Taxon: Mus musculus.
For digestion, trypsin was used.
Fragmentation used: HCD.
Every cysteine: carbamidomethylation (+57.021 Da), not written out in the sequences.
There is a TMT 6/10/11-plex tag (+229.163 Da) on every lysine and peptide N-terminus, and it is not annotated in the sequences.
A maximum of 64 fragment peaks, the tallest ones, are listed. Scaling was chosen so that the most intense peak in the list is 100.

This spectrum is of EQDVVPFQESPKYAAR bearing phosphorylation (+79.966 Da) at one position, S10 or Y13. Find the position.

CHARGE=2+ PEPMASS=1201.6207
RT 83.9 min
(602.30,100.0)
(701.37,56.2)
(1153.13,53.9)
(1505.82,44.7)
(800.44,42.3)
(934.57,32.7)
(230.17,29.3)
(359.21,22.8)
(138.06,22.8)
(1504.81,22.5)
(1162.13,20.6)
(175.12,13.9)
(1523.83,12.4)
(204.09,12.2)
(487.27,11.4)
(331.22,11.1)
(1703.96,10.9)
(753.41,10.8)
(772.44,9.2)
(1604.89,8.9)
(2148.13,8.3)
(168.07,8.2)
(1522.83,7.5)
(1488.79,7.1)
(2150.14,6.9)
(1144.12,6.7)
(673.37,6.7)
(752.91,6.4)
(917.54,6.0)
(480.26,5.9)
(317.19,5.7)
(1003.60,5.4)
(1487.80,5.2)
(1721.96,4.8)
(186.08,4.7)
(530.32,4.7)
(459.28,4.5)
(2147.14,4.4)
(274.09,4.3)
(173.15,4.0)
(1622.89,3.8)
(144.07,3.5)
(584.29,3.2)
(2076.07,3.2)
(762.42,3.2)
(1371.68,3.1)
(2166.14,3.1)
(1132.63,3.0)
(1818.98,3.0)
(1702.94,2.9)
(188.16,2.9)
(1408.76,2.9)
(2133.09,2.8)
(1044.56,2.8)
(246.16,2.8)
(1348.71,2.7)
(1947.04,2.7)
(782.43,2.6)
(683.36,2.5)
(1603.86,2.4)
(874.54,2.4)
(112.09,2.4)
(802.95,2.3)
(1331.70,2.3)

A fit to y4 at 480.26 and y6 at 934.57 is obtained with S10 and not with Y13. The modification is assigned to S10: EQDVVPFQES[Phospho]PKYAAR.

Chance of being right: 99%
Annotated peaks: b3 = 602.30 | b4 = 701.37 | b5 = 800.44 | y6 = 934.57 | cleaved tag = 230.17 | b1 = 359.21 | y11-H3PO4 = 1504.81 | y1 = 175.12 | b2 = 487.27 | a1 = 331.22 | y11-H3PO4 2+ 13C = 753.41 | a5 = 772.44 | a4 = 673.37 | y11-H3PO4 2+ = 752.91 | y6-NH3 = 917.54 | y4 = 480.26 | y3 = 317.19 | y7-H3PO4 = 1003.60 | a2 = 459.28 | b3-H2O = 584.29 | y8-H3PO4 = 1132.63 | y13-H3PO4 = 1702.94 | b7 = 1044.56 | y2 = 246.16 | b5-H2O = 782.43 | b4-H2O = 683.36 | imm. R-NH3 = 112.09